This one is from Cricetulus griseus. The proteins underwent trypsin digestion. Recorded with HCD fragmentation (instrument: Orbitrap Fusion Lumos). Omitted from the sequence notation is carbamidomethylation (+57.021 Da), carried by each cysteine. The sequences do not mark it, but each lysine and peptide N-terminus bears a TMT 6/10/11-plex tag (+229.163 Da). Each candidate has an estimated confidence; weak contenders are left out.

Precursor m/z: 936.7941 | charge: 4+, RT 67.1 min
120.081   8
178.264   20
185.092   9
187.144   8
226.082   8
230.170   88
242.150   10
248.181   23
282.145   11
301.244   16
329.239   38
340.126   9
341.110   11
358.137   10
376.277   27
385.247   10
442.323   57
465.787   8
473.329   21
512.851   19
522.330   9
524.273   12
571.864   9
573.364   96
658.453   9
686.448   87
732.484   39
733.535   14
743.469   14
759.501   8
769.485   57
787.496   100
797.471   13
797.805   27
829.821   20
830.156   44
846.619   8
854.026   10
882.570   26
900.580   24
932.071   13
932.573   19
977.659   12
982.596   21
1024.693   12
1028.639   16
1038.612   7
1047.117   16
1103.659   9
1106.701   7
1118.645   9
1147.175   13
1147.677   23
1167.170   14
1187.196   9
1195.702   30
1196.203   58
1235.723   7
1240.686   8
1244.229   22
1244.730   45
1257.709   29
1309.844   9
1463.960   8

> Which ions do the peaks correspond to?
mz,ion
185.092,int(PS)
230.170,cleaved tag
242.150,int(LQ)
282.145,int(PPS)
301.244,a1
329.239,b1
358.137,int(QND)
376.277,y1
442.323,b2
524.273,int(PPSLE)
573.364,b3
658.453,a4
686.448,b4
732.484,y6(2+)
733.535,y2
759.501,a5
769.485,b5-H2O
787.496,b5
797.471,y15(3+)
797.805,y15(3+) isotope
829.821,y16(3+)
830.156,y16(3+) isotope
846.619,y3
854.026,y8(2+)
882.570,b6-H2O
900.580,b6
932.071,y10(2+)
932.573,y10(2+) isotope
977.659,y4
982.596,y11(2+)
1028.639,b7
1038.612,y12-NH3(2+)
1047.117,y12(2+)
1103.659,y13(2+)
1106.701,y5
1147.175,y14(2+)
1147.677,y14(2+) isotope
1187.196,y15-NH3(2+)
1195.702,y15(2+)
1196.203,y15(2+) isotope
1235.723,y16-NH3(2+)
1240.686,b9-NH3
1244.229,y16(2+)
1244.730,y16(2+) isotope
1257.709,b9
1463.960,y6

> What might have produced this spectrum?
{"VLMLTLQNDPPSLETGVQDKEMLKK": "99%"}

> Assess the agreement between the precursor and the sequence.
We calculate m/z 936.7920, so the error is +2.3 ppm.

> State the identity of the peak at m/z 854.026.
The peak at m/z 854.026 comes from y8(2+), that is, the last 8 residues (QDKEMLKK), charge 2+.